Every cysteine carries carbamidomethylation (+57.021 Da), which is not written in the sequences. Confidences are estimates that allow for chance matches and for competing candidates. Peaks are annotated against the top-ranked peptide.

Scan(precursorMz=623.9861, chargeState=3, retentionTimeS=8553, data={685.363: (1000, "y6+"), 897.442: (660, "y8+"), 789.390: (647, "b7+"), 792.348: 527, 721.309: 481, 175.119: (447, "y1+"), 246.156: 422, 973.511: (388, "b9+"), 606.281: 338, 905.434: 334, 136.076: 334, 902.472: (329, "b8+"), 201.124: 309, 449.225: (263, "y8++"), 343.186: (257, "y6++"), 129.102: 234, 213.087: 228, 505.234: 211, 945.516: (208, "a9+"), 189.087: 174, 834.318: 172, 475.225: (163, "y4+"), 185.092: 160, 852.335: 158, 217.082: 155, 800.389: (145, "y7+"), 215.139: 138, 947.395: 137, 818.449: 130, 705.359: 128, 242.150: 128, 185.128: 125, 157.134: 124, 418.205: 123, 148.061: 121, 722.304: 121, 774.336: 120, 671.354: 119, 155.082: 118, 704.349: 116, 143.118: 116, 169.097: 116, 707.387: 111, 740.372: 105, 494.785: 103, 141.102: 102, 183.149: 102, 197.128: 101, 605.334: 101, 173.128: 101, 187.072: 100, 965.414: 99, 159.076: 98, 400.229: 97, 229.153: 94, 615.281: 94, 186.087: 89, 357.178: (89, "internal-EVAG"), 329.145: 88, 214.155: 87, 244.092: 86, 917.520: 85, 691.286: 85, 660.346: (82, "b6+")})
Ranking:
- FREVAGELAPDPLNADR 99%
Molecular formula: C81H128N24O27
Error: -0.9 ppm
Matched intensity: 36%
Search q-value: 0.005
Residues whose order the peaks leave open: F1-G6, P12-L13, N14-D16

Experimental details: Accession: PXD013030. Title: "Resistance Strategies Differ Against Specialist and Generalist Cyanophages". The proteins underwent trypsin digestion. Measured on Q Exactive (HCD).